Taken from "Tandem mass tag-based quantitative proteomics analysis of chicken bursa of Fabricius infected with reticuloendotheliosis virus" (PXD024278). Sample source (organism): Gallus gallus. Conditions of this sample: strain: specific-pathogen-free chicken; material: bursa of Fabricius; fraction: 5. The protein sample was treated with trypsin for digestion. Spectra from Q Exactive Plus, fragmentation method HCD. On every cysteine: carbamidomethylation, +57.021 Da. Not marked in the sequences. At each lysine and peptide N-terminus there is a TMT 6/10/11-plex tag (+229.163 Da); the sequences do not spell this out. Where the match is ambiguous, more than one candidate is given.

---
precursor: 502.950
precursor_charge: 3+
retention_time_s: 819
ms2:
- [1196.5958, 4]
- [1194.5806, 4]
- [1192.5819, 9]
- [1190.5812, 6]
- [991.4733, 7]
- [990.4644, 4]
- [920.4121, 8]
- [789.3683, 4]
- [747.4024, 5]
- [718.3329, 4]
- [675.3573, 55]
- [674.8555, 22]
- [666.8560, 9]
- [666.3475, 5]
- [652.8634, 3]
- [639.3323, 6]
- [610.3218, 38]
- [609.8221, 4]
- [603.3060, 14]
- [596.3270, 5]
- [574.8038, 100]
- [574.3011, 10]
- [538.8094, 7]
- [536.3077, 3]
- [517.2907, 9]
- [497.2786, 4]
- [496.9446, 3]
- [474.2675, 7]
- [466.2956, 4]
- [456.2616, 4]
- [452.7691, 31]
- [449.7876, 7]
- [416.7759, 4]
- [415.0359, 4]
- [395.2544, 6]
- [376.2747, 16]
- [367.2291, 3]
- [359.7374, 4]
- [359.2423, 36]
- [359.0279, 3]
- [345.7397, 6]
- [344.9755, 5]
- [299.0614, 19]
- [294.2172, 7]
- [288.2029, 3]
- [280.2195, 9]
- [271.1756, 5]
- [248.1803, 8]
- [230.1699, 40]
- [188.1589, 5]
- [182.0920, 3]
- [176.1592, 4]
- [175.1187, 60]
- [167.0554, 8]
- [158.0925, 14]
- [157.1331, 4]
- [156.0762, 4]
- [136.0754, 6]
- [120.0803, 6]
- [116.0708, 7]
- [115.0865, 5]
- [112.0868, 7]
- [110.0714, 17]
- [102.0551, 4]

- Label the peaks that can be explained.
  y1 +R: 175.1187
y2 +L: 288.2029
y3 +A: 359.2423
y4 +D: 474.2675
y5 +E: 603.3060
y6 +D: 718.3329
y7 +A: 789.3683
y8 +M: 920.4121
b1^2 +K: 294.2172
b2^2 +M: 359.7374
b3^2 +A: 395.2544
b4^2 +D: 452.7691
b5^2 +E: 517.2907
b6^2 +D: 574.8038
b7^2 +A: 610.3218
y1-NH3: 158.0925
y2-NH3: 271.1756
precursor-H2O^3: 496.9446
precursor-NH3^3: 497.2786
imm(E): 102.0551
imm(R-NH3): 112.0868
tag ion: 230.1699

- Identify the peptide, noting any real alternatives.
  KMADEDALR
Estimated probability: 99%

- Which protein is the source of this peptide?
  E3 ubiquitin-protein ligase BRE1A (RNF20, Q5ZLS3), residues 703 to 711.

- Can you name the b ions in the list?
  b1, b2, b3, b4, b5, b6 and b7.